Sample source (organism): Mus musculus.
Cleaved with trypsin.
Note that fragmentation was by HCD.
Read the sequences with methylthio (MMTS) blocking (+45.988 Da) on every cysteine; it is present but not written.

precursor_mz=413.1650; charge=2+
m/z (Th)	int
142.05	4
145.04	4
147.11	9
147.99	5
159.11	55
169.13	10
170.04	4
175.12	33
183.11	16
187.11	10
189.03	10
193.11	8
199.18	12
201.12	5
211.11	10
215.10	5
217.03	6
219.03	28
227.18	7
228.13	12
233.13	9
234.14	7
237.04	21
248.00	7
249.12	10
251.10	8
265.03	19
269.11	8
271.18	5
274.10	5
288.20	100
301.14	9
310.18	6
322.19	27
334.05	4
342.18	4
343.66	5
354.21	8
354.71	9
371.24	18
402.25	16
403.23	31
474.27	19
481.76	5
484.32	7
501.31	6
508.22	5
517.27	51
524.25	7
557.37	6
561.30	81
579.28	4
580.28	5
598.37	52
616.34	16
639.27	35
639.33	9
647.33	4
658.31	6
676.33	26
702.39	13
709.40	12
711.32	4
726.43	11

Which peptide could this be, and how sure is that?
CDSADLR
Certainty: 99%

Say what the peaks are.
y1: 175.12
y2: 288.20
y3: 403.23
y4: 474.27
y5: 561.30
y6: 676.33
b2: 265.03
y2-NH3: 271.18
y6-H2O: 658.31
b3-H2O: 334.05
a2: 237.04
internal DSA: 274.10

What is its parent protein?
Bcl-2-associated transcription factor 1 (Bclaf1, Q8K019), residues 686 to 692.

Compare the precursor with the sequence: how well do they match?
Against the calculated m/z of 413.1651, the error is -0.3 ppm.

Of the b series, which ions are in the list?
b2.